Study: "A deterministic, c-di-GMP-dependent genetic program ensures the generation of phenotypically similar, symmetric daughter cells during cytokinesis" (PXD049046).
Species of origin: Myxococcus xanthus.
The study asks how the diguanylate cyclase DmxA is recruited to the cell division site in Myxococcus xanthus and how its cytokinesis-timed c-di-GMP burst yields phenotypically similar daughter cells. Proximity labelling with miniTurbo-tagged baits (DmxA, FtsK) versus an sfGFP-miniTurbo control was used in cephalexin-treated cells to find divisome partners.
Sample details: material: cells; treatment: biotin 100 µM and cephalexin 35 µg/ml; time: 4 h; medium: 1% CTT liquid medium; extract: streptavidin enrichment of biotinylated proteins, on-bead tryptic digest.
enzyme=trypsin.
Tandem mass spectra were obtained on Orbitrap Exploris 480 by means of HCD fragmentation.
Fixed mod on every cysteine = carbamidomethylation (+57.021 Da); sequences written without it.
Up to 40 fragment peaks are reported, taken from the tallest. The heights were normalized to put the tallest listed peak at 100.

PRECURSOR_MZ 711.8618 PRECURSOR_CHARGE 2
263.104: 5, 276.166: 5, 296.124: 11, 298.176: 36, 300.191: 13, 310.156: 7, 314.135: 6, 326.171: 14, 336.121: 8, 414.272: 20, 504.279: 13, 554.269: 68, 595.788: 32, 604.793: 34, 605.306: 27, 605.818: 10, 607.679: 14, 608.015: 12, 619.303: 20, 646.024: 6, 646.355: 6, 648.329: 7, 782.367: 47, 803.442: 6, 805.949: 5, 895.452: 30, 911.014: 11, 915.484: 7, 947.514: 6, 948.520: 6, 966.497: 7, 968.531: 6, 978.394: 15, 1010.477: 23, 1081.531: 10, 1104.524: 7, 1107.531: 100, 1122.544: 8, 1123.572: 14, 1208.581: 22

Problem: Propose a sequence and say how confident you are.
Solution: LTTPDIYDTVER, probability 0.99

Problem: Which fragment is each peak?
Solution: 504.279 (y4); 619.303 (y5); 782.367 (y6); 895.452 (y7); 1010.477 (y8); 1107.531 (y9); 554.269 (y9^2); 1208.581 (y10); 604.793 (y10^2); 595.788 (y10-18^2); 298.176 (b3-18); 296.124 (int. TPD-18); 314.135 (int. TPD); 326.171 (int. PDI)

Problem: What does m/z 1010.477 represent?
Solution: m/z 1010.477 is assigned as y8, that is, the last 8 residues (DIYDTVER), charge 1+.